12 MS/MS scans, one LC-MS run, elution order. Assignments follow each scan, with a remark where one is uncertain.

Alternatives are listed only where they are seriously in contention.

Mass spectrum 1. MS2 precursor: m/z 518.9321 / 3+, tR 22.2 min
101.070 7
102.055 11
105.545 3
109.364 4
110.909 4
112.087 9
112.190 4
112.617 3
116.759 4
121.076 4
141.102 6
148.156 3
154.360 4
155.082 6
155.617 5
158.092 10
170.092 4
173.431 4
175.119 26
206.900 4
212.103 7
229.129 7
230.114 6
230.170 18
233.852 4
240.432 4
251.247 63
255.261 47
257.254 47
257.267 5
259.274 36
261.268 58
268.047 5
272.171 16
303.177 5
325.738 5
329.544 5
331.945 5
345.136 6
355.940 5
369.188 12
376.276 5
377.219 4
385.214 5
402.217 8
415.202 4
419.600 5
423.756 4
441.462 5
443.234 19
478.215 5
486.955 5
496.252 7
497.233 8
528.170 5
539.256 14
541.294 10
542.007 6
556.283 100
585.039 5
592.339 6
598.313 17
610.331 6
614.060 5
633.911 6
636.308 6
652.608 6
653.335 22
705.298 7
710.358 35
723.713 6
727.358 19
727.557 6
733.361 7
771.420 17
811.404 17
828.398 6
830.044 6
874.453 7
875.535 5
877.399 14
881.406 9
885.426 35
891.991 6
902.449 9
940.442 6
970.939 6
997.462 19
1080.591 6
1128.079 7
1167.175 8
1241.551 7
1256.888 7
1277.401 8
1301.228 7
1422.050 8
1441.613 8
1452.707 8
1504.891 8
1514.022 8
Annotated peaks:
102.055  imm E
112.087  imm R-NH3
158.092  y1-NH3
175.119  y1
212.103  internal GPG
230.170  tag ion
345.136  internal GETG
369.188  y4-NH3
402.217  b2
443.234  y5
539.256  y6-NH3
541.294  b3-NH3
556.283  y6
598.313  b4-NH3
636.308  y7-NH3
653.335  y7
710.358  y8
727.358  b5-NH3
811.404  y9
828.398  b6-NH3
874.453  a7
885.426  b7-NH3
902.449  b7
940.442  y10
997.462  y11
Peptide call: [+229.1629]-GDRGETGPP[+15.9949]GPGGR
Conf.: 75%

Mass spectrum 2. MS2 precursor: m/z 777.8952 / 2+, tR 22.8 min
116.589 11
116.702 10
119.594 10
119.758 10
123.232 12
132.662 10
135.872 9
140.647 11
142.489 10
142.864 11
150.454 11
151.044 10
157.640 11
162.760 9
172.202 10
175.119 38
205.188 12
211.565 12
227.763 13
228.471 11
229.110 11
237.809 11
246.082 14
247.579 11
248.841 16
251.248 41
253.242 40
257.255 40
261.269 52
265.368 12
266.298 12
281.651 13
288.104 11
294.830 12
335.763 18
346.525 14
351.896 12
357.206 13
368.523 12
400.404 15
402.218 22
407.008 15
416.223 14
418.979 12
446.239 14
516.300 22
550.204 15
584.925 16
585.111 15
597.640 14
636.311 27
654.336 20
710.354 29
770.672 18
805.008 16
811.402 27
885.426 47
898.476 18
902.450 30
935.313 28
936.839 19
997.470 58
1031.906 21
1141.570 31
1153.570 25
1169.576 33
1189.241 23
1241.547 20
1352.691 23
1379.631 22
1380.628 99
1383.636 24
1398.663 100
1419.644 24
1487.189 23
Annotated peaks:
175.119  y1
402.218  b2
636.311  y7-NH3
710.354  y8
811.402  y9
885.426  b7-NH3
902.450  b7
997.470  y11
1153.570  y12
1169.576  b10
Peptide call: [+229.1629]-GDRGETGPP[+15.9949]GPGGR
Conf.: 65%
Also possible: [+229.1629]-GDRGETGPPGP[+15.9949]GGR (5%)
Same sequence; the site is what is uncertain.

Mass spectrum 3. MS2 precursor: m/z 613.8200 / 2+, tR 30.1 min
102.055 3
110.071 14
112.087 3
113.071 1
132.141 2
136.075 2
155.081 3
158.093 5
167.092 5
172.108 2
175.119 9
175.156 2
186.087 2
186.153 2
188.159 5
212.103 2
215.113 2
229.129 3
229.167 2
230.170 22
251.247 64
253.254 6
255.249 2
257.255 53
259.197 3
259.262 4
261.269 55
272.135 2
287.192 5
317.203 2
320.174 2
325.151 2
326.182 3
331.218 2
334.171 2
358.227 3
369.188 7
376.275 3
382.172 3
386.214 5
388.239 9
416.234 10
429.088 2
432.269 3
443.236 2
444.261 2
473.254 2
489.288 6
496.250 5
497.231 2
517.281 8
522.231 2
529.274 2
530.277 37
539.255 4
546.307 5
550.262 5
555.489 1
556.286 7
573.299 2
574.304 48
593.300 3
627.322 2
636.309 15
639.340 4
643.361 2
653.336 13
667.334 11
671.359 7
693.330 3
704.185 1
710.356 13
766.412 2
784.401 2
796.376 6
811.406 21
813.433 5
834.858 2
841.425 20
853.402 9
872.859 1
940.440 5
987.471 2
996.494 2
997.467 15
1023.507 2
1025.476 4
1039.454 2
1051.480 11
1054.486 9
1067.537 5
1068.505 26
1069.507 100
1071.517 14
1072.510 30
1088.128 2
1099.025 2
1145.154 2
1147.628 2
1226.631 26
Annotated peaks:
102.055  imm E
112.087  imm R-NH3
158.093  y1-NH3
175.119  y1
212.103  internal GPG
215.113  y2-NH3
230.170  tag ion
259.197  a1
272.135  y3-NH3
287.192  b1
325.151  internal GPP[+15.9949]G
369.188  y4-NH3
382.172  internal P[+15.9949]GPGG
386.214  y4
388.239  a2
416.234  b2
443.236  y5
489.288  a3
517.281  b3
539.255  y6-NH3
546.307  a4
556.286  y6
574.304  b4
636.309  y7-NH3
643.361  a5
653.336  y7
671.359  b5
693.330  y8-NH3
710.356  y8
784.401  b6
811.406  y9
813.433  a7
841.425  b7
940.440  y10
1226.631  prec
Peptide call: [+229.1629]-GETGPP[+15.9949]GPGGR
Conf.: 90%

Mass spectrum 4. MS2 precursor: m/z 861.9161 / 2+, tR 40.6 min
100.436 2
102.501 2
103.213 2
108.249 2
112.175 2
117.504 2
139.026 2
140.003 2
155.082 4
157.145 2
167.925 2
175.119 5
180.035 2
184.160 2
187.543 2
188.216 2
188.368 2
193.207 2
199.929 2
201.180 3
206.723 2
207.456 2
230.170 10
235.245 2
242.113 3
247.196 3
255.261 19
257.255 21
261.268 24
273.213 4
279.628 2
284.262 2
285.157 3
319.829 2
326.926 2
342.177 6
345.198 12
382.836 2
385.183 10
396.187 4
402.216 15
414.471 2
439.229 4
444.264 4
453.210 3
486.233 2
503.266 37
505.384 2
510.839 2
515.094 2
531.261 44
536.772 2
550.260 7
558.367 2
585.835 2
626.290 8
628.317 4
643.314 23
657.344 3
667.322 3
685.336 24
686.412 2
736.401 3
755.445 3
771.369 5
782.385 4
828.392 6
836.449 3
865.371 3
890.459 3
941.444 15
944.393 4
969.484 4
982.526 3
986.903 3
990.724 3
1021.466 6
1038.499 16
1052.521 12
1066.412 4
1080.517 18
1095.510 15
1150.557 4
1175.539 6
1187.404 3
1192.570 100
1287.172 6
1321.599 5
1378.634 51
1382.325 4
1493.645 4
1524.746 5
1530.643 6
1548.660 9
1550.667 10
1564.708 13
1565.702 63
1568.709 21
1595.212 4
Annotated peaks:
155.082  internal PG
175.119  y1
230.170  tag ion
242.113  internal PGS
345.198  b1
385.183  y4-NH3
396.187  internal PP[+15.9949]GQ
402.216  b2
453.210  internal P[+15.9949]GQPG
503.266  a3
531.261  b3
550.260  internal PGPP[+15.9949]GQ
626.290  y7-NH3
628.317  b4
643.314  y7
657.344  a5
667.322  b5-H2O
685.336  b5
771.369  y8
782.385  b6
828.392  y9
941.444  y10
1021.466  y11-NH3
1038.499  y11
1052.521  a9
1080.517  b9
1095.510  y12
1175.539  y13-NH3
1192.570  y13
1378.634  y15
Peptide call: [+229.1629]-DGEPGPP[+15.9949]GQPGSP[+15.9949]GGR
Conf.: 75%

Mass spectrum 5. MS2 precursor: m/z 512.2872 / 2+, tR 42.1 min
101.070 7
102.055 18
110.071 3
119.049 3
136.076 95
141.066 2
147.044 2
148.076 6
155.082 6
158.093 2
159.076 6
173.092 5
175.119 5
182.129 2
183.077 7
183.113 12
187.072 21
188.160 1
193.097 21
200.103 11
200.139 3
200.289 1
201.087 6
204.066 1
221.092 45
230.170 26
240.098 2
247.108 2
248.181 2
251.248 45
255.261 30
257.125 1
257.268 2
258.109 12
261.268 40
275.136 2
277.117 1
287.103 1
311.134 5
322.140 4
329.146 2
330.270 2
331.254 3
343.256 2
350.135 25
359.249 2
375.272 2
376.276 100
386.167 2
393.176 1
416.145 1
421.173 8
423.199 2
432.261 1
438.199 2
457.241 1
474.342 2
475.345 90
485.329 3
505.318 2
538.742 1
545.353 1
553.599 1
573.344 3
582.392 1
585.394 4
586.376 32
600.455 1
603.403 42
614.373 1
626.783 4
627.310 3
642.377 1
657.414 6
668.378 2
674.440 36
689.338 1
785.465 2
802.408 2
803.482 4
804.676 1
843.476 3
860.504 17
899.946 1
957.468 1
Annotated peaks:
101.070  imm Q
102.055  imm E
136.076  imm Y
159.076  internal GE-CO
173.092  internal EA-CO
183.077  internal EA-H2O
187.072  internal GE
193.097  a2
200.103  internal AQ
201.087  internal EA
221.092  b2
230.170  tag ion
240.098  internal GEA-H2O
258.109  internal GEA
311.134  internal EAQ-H2O
322.140  a3
329.146  internal EAQ
350.135  b3
359.249  y1-NH3
376.276  y1
386.167  internal GEAQ
393.176  a4
421.173  b4
475.345  y2
585.394  y3-H2O
586.376  y3-NH3
603.403  y3
657.414  y4-NH3
674.440  y4
785.465  y5-H2O
803.482  y5
843.476  y6-NH3
860.504  y6
Peptide call: YGEAQVK[+229.1629]
Conf.: 99%

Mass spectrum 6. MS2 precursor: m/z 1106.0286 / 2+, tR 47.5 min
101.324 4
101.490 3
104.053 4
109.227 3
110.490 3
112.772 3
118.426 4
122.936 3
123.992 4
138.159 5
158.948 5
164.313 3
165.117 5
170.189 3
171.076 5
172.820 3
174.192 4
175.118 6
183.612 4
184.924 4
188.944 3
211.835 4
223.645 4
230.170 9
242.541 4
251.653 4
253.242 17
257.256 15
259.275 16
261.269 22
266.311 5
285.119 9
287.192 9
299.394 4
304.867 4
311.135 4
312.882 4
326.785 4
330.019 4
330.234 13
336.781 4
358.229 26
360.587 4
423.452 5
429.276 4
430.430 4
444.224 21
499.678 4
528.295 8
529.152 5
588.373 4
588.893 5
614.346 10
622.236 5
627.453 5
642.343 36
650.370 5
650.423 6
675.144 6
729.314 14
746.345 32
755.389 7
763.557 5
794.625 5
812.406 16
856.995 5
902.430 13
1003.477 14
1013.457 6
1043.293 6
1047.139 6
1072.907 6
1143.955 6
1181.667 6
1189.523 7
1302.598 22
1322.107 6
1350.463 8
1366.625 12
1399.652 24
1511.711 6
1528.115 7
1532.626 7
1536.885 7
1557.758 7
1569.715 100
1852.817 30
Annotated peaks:
171.076  internal P[+15.9949]G
175.118  y1
230.170  tag ion
285.119  internal P[+15.9949]GN
287.192  b1
330.234  a2
358.229  b2
444.224  y4-H2O
528.295  b4
614.346  a5
642.343  b5
729.314  y7-NH3
746.345  y7
755.389  b6
812.406  b7
902.430  y9
1003.477  y10
1189.523  y12
1302.598  y13
1366.625  b13
1399.652  y14
1569.715  y16
Peptide call: [+229.1629]-GAP[+15.9949]GNP[+15.9949]GPP[+15.9949]GETGVP[+15.9949]GNTGER
Conf.: 75%

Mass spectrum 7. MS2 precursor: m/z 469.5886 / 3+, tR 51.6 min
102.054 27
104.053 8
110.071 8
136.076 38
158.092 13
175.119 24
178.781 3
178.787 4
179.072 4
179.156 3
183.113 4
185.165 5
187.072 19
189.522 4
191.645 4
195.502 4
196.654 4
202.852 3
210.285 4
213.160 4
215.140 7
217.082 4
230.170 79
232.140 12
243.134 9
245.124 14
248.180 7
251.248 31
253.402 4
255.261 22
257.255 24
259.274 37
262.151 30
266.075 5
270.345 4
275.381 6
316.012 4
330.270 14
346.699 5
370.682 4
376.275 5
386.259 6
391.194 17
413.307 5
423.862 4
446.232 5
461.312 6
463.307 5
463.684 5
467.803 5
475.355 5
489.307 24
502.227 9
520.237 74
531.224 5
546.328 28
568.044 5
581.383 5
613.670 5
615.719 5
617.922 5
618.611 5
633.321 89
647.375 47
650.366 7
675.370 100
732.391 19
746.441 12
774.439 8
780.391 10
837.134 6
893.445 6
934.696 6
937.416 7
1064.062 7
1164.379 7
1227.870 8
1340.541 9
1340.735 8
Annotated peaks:
102.054  imm E
104.053  imm M
158.092  y1-NH3
175.119  y1
185.165  internal VI-CO
187.072  internal GE
213.160  internal VI
215.140  internal IE-CO
217.082  internal ES
230.170  tag ion
243.134  internal IE
245.124  y2-NH3
262.151  y2
330.270  a1
391.194  y3
461.312  a2
489.307  b2
502.227  y4-H2O
520.237  y4
546.328  b3
633.321  y5
647.375  a4
675.370  b4
732.391  y6
746.441  a5
774.439  b5
Peptide call: K[+229.1629]MGEVIEESR
Conf.: 98%

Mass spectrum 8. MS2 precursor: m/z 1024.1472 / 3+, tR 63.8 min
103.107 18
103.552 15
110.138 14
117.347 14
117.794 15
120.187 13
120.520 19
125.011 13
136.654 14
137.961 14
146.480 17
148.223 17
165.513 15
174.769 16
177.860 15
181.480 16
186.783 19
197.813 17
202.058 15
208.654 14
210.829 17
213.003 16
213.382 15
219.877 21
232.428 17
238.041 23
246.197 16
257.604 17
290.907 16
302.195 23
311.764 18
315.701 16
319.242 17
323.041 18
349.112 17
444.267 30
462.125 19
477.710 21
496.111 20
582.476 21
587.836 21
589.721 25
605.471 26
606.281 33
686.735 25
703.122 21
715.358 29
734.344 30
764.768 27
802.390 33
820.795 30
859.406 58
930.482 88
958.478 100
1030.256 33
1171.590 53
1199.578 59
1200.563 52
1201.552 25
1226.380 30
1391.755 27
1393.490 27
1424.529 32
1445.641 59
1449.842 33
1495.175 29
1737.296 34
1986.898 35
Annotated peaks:
606.281  y6
715.358  b5
734.344  y8
802.390  b6
859.406  b7
930.482  a8
958.478  b8
1171.590  a11
1199.578  b11
1200.563  y14
1445.641  y17
Peptide call: [+229.1629]-GQNGESGVP[+15.9949]GAP[+15.9949]GQQGSTGPSGPAGATGESGR
Conf.: 40%

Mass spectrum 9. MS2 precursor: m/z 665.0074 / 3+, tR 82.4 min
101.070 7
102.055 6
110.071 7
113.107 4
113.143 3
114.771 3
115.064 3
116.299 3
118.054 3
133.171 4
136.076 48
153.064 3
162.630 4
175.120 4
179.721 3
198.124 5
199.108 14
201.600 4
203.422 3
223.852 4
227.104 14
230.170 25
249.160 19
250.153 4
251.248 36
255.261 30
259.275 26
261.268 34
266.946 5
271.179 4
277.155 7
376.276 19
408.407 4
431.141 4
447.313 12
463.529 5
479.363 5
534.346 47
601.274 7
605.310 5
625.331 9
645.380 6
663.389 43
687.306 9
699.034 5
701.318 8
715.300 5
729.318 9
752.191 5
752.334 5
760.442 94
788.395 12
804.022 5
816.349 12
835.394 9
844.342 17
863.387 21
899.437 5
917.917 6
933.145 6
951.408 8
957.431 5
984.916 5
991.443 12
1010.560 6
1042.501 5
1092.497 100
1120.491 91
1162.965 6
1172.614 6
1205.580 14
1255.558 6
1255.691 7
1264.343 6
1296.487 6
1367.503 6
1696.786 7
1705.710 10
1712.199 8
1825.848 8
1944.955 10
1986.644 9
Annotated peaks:
101.070  imm Q
102.055  imm E
136.076  imm Y
230.170  tag ion
249.160  a2
277.155  b2
376.276  y1
447.313  y2
534.346  y3
605.310  b5
645.380  y4-H2O
663.389  y4
760.442  y5
835.394  a7
863.387  b7
991.443  b8
1092.497  a9
1120.491  b9
Peptide call: YLDGREEQEIPESAK[+229.1629]
Conf.: 99%

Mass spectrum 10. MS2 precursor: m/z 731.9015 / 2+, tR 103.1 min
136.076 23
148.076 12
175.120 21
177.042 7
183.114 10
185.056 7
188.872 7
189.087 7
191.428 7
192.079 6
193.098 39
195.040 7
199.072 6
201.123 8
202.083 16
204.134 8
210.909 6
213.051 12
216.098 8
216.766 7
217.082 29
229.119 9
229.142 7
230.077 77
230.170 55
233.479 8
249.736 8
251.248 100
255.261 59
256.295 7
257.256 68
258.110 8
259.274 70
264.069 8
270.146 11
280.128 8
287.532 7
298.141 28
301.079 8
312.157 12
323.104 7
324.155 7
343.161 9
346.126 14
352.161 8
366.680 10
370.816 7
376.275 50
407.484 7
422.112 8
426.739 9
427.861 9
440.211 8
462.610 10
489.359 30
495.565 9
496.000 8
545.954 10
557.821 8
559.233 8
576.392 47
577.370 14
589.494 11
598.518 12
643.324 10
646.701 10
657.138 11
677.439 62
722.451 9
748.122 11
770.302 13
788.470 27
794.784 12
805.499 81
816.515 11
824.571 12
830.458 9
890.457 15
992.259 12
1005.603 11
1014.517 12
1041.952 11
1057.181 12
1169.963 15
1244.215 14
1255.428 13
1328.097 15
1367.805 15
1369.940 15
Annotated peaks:
202.083  a2
213.051  b2-NH3
230.077  b2
230.170  tag ion
343.161  b3
376.275  y1
489.359  y2
559.233  b5
576.392  y3
677.439  y4
788.470  y5-NH3
805.499  y5
Peptide call: DNLDTVQTSLK[+229.1629]
Conf.: 99%

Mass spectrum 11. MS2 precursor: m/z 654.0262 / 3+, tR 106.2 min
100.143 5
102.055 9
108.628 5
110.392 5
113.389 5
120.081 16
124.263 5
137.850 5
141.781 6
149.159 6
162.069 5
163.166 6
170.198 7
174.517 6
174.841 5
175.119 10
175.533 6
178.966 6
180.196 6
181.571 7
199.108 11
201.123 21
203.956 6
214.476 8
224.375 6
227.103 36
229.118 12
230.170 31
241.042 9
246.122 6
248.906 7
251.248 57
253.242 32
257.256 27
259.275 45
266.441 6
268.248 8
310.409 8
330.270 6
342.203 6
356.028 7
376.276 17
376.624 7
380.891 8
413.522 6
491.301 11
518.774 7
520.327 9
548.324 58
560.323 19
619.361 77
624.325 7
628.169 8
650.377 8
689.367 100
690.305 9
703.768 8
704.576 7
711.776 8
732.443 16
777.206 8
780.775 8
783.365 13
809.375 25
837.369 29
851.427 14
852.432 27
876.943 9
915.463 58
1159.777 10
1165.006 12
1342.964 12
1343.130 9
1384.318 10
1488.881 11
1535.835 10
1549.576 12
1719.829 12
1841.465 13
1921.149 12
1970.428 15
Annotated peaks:
102.055  imm E
230.170  tag ion
330.270  a1
376.276  y1
491.301  y2
548.324  y3
560.323  b3
619.361  y4
689.367  b4
732.443  y5
915.463  b6
Peptide call: K[+229.1629]SDEPELEAIAGDK[+229.1629]
Conf.: 98%

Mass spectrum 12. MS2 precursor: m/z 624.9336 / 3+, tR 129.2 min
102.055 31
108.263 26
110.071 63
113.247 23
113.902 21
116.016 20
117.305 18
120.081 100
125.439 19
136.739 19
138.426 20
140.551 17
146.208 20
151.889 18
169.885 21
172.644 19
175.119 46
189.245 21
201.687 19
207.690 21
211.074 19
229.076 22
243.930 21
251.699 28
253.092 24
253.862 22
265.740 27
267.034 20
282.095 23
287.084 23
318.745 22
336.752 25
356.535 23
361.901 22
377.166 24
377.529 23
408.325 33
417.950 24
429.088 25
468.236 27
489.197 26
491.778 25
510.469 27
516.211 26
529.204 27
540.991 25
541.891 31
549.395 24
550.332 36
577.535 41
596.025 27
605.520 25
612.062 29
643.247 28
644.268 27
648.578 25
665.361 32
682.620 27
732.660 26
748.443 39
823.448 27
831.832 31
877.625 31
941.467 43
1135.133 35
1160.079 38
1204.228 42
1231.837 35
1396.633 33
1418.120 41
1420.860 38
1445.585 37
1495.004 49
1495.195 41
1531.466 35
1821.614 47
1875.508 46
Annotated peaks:
102.055  imm E
110.071  imm H
120.081  imm F
175.119  y1
253.092  b2
529.204  b4
550.332  y4
643.247  b5
665.361  y5
941.467  y7
Peptide call: HDFENC[+57.0215]EFEDYVLR
Conf.: 90%

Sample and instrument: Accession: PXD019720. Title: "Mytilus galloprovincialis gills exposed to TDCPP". Organism(s): Mytilus galloprovincialis. Recorded for this sample: run type: fraction series; material: gills; mixed conditions: control, solvent control (acetone) and TDCPP 10 µg/L at 7 and 28 days; extract: high pH reversed-phase peptide fraction; fraction: fraction 1. The sample was digested using trypsin. These spectra were measured on LTQ Orbitrap Elite.